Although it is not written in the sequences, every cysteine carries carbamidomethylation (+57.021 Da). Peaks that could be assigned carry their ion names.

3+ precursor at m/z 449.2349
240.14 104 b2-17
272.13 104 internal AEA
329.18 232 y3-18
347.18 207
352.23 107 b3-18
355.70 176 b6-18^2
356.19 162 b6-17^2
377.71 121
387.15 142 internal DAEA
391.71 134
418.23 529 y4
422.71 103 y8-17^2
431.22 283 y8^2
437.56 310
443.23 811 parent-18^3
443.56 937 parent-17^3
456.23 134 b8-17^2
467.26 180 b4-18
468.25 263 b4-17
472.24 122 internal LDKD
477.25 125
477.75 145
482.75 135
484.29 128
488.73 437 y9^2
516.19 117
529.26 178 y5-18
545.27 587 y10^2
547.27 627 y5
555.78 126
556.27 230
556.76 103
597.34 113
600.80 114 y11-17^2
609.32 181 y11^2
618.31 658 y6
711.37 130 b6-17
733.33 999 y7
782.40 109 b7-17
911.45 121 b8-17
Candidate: QKLDKDAEAEAK
Assignment confidence: 99%
Chemical formula: C56H96N16O22 | Calculated monoisotopic mass: 1344.6885 Da | Mass error: -4.2 ppm | Explained intensity: 81% | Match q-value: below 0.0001 | Source protein: Protein translocase subunit SecA (secA, A0A444W406) | Observed mass: 1344.683 Da | Order taken from the database: A9-K12

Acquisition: The sample was prepared from Flavobacterium sp. F52. Experimental condition: strain: DSM2064 (UW101); material: whole cells; medium: minimal A medium with xyloglucan. Digestion: trypsin. Note that the instrument was Orbitrap Fusion.